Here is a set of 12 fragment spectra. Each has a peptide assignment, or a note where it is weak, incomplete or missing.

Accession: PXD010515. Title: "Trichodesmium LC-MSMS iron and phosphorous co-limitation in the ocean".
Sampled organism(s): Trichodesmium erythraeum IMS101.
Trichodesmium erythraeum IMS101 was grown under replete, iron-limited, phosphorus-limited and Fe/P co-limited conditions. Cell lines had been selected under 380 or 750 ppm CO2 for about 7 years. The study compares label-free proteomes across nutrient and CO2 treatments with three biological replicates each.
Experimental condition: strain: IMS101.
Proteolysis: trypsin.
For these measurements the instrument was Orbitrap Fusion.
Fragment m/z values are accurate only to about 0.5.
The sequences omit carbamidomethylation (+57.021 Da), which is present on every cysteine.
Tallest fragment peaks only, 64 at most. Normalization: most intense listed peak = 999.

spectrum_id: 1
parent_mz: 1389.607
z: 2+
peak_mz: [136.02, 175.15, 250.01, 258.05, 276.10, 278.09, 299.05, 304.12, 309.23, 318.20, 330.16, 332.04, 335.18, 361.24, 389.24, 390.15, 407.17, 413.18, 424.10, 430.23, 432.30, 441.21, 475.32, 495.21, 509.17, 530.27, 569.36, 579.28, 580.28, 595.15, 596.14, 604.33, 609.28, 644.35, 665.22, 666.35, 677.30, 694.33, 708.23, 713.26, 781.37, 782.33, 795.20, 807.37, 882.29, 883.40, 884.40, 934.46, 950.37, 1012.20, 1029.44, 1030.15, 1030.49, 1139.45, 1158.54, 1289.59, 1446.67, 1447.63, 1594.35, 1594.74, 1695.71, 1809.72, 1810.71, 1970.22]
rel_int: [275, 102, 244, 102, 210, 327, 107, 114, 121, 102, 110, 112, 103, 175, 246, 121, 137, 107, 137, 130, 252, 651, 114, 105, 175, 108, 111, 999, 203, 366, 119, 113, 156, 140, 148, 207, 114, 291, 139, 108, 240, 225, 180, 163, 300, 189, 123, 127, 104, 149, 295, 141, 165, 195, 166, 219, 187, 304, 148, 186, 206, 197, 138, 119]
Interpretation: NYYNGVTGVDTFGTMQ[Deamidated]FTSDFQER
Confidence: fairly high
Mods: deamidation on Q16; Cleavages seen: 14 of 23; Protein: Nitrogenase protein alpha chain (nifD, O84929); Species: Trichodesmium erythraeum; Observed mass: 2777.199 Da
Fragment annotation:
ion	m/z
y4	579.28
b3	441.21
b5-NH3	595.15
b2	278.09
y12	1447.63
y7	882.29
y8	1029.44
y5 or b6-NH3	694.33
immonium Y	136.02
y3	432.30
a2	250.01
y6	781.37
y10	1289.59
y14	1695.71
y4 iso1	580.28
y7 iso1	883.40
y13	1594.74
b7-NH3	795.20
y9	1158.54
b3-NH3	424.10
b5-NH3 iso1	596.14
y5-NH3	677.30
y2	304.12
a3	413.18
b9-H2O	950.37
y1	175.15

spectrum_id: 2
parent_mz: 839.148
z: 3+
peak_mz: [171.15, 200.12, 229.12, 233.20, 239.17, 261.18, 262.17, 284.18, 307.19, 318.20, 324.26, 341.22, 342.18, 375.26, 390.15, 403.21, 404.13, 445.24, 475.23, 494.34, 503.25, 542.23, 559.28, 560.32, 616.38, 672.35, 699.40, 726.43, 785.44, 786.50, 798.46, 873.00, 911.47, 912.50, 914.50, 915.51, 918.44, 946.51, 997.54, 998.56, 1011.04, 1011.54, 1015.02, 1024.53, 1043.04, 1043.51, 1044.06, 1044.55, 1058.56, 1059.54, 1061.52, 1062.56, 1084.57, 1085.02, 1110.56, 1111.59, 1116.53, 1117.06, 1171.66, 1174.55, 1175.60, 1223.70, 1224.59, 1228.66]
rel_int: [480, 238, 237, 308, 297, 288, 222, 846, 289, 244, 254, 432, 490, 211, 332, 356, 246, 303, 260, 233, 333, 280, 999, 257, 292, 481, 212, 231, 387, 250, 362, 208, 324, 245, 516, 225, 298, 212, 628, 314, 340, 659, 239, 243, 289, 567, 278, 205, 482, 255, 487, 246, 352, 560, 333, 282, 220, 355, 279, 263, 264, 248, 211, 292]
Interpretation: no peptide assigned
Observed mass: 2514.422 Da

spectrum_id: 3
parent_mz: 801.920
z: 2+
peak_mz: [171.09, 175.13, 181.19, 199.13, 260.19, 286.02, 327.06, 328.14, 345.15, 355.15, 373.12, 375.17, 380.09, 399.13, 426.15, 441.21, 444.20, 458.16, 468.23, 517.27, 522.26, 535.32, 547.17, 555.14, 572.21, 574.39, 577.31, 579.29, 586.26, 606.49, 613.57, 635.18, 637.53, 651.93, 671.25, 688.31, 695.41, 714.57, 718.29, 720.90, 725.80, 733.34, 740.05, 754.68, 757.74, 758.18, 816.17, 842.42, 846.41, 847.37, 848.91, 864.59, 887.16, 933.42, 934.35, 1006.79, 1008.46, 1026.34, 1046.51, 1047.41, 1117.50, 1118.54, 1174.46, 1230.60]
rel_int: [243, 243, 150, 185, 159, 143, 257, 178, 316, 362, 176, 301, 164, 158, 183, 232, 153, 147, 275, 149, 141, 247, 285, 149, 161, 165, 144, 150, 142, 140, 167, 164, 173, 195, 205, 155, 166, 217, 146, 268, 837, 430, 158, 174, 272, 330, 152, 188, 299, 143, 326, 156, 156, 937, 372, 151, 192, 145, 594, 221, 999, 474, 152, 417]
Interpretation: SN[Deamidated]GLIAISLGEGDSLR
Confidence: high
Mods: deamidation on N2; Cleavages seen: 11 of 15; Protein: DNA gyrase subunit A (gyrA, Q10X34); Species: Trichodesmium erythraeum; Observed mass: 1601.825 Da
Fragment annotation:
ion	m/z
y11	1117.50
y9	933.42
y10	1046.51
y11 iso1	1118.54
y7	733.34
y12	1230.60
y9 iso1	934.35
b4-H2O	355.15
y15^2	758.18
a4	345.15
y3	375.17
y8	846.41
y5	547.17
b5-H2O	468.23
y1	175.13
y10 iso1	1047.41
a9	842.42
b4	373.12
b3	260.19
a5 or y9-H2O^2	458.16
y8 iso1	847.37

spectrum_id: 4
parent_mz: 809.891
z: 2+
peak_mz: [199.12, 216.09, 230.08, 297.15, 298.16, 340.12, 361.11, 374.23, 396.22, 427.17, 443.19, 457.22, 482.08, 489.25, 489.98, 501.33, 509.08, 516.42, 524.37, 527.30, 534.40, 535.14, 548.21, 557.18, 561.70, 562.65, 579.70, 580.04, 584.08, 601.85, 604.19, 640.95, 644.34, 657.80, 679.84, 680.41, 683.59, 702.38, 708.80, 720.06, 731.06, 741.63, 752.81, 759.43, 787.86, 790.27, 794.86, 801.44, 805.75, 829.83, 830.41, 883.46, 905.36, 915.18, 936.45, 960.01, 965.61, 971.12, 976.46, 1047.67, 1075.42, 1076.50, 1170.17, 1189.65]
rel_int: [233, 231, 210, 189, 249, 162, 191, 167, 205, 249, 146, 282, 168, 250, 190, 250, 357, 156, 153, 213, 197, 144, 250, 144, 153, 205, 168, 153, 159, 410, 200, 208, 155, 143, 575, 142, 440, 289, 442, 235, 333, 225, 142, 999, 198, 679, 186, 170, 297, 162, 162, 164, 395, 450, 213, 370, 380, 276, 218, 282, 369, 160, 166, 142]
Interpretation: NEAQQSQETIDNLK at M+1
Confidence: fairly high
Mods: none; Cleavages seen: 5 of 13; Protein: Uncharacterized protein (Tery_0139, Q11A40); Species: Trichodesmium erythraeum; Observed mass: 1617.767 Da (M+1 peak)
Fragment annotation:
ion	m/z
b8	915.18
y9	1047.67
y4	489.25
b3-NH3	298.16
a2	216.09
b3-H2O	297.15
y3	374.23
y9^2	524.37
b4	443.19

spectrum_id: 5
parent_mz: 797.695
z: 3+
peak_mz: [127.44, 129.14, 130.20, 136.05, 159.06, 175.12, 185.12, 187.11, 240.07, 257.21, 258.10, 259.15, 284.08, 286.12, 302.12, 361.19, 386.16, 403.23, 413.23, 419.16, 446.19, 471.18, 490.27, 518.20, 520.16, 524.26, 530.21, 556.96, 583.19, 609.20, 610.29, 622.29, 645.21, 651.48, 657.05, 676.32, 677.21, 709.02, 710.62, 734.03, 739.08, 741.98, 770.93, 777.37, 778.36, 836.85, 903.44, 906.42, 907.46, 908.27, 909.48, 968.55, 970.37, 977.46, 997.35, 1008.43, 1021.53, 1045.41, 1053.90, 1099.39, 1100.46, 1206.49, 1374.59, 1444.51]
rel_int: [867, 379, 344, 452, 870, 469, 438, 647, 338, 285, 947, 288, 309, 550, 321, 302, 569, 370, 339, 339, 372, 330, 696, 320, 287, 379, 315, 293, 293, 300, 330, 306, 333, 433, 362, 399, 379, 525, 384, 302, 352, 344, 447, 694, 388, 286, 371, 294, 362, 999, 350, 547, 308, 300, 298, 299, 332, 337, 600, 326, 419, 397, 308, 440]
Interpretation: VWNGEDFVATGGEVMTWSQQK plus a sodium ion in place of a proton (+21.982 Da), site not determined
Confidence: low
Observed mass: 2390.063 Da
Fragment annotation:
ion	m/z
y7	908.27
a2	258.10
immonium W	159.06
y4	490.27
y6	777.37
y19^2	1053.90
b2	286.12
y13	1444.51
y5	676.32
y6 iso1	778.36
y16^2	903.44
y3	403.23
y15-H2O^2	836.85
y2-H2O	257.21

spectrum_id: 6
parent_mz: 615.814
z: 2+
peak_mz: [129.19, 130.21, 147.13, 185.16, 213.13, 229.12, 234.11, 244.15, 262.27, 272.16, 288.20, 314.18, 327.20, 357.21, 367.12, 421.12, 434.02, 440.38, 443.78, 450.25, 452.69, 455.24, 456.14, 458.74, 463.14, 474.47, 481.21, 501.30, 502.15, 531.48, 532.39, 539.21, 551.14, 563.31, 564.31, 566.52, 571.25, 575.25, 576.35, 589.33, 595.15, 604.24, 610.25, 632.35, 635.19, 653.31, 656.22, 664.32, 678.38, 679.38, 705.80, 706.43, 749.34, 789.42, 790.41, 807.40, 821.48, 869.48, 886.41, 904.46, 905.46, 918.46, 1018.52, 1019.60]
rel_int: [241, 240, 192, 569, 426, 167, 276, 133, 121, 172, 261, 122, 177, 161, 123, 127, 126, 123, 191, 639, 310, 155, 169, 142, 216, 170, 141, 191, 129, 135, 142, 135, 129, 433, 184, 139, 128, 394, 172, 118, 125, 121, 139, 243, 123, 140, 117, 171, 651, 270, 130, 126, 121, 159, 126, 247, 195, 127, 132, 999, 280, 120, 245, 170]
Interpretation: VINPEN[Deamidated]LSESK
Confidence: fairly high
Mods: deamidation on N6; Cleavages seen: 9 of 10; Protein: ATP synthase subunit beta (atpD, Q10Z38); Species: Trichodesmium erythraeum; Observed mass: 1229.613 Da
Fragment annotation:
ion	m/z
y8	904.46
y6	678.38
y4	450.25
a2	185.16
y5	563.31
b2	213.13
y8^2	452.69
y8 iso1	905.46
y2	234.11
y6 iso1	679.38
y7	807.40
y9	1018.52
y1	147.13
y5 iso1	564.31
b3	327.20
y9 iso1	1019.60
y7-H2O	789.42
y10^2	566.52
y8-H2O	886.41

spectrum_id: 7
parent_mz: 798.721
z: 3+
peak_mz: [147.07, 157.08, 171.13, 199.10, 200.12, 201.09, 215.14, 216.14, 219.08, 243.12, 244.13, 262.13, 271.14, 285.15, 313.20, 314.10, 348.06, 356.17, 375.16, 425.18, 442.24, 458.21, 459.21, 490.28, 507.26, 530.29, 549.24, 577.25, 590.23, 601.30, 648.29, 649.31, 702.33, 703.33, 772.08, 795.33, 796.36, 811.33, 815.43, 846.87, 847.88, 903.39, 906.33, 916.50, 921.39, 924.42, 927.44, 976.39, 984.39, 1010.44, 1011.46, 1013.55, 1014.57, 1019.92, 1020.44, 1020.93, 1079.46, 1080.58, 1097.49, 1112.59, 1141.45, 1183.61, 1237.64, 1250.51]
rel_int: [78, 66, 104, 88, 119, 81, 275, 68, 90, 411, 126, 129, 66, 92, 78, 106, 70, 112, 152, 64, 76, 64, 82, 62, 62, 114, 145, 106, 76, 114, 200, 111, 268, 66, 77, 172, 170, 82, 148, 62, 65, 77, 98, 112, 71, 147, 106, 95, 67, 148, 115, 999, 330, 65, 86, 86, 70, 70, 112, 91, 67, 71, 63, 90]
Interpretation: LELAQFAELEAFSQFASDLDK and a sodium ion in place of a proton (+21.982 Da), position not fixed by the fragments
Confidence: fairly high
Protein: ATP synthase subunit alpha (atpA, Q112Z6); Species: Trichodesmium erythraeum; Observed mass: 2393.141 Da
Fragment annotation:
ion	m/z
b2	243.12
a2	215.14
b6	702.33
y6	648.29
y7	795.33
y3	375.16
y9	1010.44
y2	262.13
y9 iso1	1011.46
b3	356.17
y6 iso1	649.31
y5	577.25
y8-NH3	906.33
y18^2	1020.44
y14^2	811.33
y1	147.07
y17^2	984.39
y20^2	1141.45
b6 iso1	703.33
b11	1237.64
y4	490.28
y15^2	846.87

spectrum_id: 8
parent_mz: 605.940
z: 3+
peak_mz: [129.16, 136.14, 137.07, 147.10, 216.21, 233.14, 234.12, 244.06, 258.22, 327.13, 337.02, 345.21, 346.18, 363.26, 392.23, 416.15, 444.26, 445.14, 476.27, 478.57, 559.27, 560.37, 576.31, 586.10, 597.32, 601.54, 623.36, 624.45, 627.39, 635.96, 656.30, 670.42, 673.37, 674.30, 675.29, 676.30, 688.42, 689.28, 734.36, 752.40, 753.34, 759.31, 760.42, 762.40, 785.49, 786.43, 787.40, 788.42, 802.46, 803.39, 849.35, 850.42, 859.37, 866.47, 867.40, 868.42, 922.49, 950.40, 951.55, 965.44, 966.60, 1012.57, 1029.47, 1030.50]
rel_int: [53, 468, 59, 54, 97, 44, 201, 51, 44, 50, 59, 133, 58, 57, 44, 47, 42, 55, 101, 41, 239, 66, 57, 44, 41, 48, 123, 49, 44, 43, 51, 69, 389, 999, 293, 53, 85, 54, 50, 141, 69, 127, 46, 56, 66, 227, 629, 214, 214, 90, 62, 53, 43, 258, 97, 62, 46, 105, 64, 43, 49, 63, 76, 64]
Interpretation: TREGN[Deamidated]DLYNEM[Oxidation]IESK
Confidence: fairly high
Mods: deamidation on N5 and oxidation on M11; Cleavages seen: 12 of 14; Protein: ATP synthase subunit beta (atpD, Q10Z38); Species: Trichodesmium erythraeum; Observed mass: 1814.798 Da
Fragment annotation:
ion	m/z
b6	674.30
b7	787.40
immonium Y	136.14
b6 iso1	675.29
y7	866.47
b5	559.27
b7 iso1	788.42
y2	234.12
y6	752.40
y3-H2O	345.21
y5	623.36
b8	950.40
y4	476.27
y2-H2O	216.21
y7 iso1	867.40
y8	1029.47
y6 iso1	753.34
b5 iso1	560.37
b8 iso1	951.55
y8 iso1	1030.50
y3	363.26
y1	147.10
y1-H2O	129.16
b6-H2O	656.30
y6-H2O	734.36
y5 iso1	624.45
b2	258.22
b4	444.26
b10^2	597.32

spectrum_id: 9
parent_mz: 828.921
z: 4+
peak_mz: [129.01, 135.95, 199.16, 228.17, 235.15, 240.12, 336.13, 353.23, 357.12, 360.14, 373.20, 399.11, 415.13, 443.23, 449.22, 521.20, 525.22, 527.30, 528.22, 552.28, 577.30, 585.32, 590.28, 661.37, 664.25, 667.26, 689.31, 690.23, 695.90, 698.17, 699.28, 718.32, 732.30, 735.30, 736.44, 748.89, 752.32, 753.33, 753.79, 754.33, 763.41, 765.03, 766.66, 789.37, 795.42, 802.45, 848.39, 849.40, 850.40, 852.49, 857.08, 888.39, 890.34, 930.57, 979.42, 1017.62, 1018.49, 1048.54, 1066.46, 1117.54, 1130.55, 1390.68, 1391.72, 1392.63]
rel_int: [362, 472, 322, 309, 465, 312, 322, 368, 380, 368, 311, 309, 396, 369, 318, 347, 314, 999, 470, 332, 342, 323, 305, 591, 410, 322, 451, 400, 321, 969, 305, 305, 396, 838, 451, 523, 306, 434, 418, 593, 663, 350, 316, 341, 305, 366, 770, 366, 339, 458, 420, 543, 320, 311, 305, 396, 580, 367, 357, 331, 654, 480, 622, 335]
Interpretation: KQYDEAIESFNQAIGINPYLSEYHLGLAK at M+1
Confidence: fairly high
Mods: none; Cleavages seen: 7 of 28; Protein: TPR repeat (Tery_1499, Q115N9); Species: Trichodesmium erythraeum; Observed mass: 3311.655 Da (M+1 peak)
Fragment annotation:
ion	m/z
b6	735.30
b7	848.39
y10	1130.55
y12	1390.68
immonium Y	135.95
b6 iso1	736.44
b5	664.25
y9	1017.62
b7 iso1	849.40
b2^2 or y1-H2O	129.01
y8	930.57

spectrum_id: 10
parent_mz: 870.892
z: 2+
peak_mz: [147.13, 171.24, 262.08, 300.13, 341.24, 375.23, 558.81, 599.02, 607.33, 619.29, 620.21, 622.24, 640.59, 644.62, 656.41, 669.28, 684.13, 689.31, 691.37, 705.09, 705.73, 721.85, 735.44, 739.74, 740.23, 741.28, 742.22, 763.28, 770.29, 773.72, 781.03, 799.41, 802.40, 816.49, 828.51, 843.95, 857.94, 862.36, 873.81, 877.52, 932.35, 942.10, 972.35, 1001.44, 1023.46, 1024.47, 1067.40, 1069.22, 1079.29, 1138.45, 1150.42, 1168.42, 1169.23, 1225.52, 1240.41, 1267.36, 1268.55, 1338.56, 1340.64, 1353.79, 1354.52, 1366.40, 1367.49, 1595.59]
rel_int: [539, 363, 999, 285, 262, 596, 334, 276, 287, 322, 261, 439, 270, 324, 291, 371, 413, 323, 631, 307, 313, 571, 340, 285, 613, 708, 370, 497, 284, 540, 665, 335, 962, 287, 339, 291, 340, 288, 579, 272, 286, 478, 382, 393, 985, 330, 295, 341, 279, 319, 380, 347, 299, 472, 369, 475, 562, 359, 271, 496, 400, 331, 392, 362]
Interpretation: LGTDESDPDDTVVLDK and a sodium ion in place of a proton (+21.982 Da), position not fixed by the fragments
Confidence: fairly high
Protein: Carbohydrate-selective porin OprB (Tery_4466, Q10WC1); Species: Trichodesmium erythraeum; Observed mass: 1739.769 Da
Fragment annotation:
ion	m/z
y2	262.08
b7	740.23
y3	375.23
y1	147.13
b12	1267.36
y11	1225.52
y12	1354.52
y9	1001.44
b11-H2O	1150.42
b11	1168.42
y13^2	735.44
b13	1366.40
y10	1138.45
b11 iso1	1169.23
b10	1067.40
y6-H2O	656.41

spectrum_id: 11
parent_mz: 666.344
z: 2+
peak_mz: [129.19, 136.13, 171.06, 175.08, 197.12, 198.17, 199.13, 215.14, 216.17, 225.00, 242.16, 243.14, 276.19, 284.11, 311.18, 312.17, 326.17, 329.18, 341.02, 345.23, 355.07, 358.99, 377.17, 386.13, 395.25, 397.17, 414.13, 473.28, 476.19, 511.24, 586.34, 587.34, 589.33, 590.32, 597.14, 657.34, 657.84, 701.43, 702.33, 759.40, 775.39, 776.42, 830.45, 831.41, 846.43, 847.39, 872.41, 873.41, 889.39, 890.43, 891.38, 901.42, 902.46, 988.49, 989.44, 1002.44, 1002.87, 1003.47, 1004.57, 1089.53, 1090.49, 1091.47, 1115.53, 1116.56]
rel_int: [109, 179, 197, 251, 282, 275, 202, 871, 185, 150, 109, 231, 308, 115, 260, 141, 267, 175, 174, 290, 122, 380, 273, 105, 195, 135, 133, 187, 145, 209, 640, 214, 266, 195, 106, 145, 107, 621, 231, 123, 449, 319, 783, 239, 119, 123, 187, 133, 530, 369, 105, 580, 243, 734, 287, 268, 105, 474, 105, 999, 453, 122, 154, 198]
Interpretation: QSILN[Deamidated]GEIAETR
Confidence: fairly high
Mods: deamidation on N5; Cleavages seen: 8 of 11; Protein: Outer membrane efflux protein (Tery_4505, Q10W83); Species: Trichodesmium erythraeum; Observed mass: 1330.673 Da
Fragment annotation:
ion	m/z
y9	1003.47
y7	775.39
y8	890.43
y2	276.19
y5	589.33
b3-H2O	311.18
y1	175.08
y10	1116.56
y8-H2O	872.41
b3	329.18
y4	476.19
precursor-H2O^2	657.34
y9 iso1	1004.57
y8 iso1	891.38

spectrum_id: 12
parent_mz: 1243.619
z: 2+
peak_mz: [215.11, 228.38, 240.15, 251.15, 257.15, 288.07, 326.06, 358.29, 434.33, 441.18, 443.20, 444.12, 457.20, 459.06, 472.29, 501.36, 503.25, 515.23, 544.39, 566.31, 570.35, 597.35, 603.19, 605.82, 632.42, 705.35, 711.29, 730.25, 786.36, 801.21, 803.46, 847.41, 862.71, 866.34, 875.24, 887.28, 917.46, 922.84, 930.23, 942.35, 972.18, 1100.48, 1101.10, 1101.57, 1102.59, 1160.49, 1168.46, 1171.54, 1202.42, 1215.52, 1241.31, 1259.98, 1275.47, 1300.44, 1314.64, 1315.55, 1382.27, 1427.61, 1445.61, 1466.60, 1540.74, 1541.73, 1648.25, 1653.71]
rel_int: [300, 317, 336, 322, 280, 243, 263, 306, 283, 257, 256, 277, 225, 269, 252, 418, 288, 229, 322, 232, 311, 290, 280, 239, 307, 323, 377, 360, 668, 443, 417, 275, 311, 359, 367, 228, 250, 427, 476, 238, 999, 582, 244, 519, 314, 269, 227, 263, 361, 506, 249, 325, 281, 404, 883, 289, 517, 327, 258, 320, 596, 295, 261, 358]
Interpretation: VLGMVDGCLLIVDANEGPMPQTR at M+1
Confidence: fairly high
Mods: only the fixed ones; Cleavages seen: 9 of 22; Protein: Large ribosomal subunit assembly factor BipA (bipA, Q10WE5); Species: Trichodesmium erythraeum; Observed mass: 2485.223 Da (M+1 peak)
Fragment annotation:
ion	m/z
y12	1314.64
y7	786.36
y14	1540.74
y10	1100.48
y11	1215.52
y4	501.36
y15	1653.71
y13	1427.61
y5	632.42
y14 iso1	1541.73
b6-H2O	597.35
y12 iso1	1315.55
b11	1171.54
a5	472.29
a9	917.46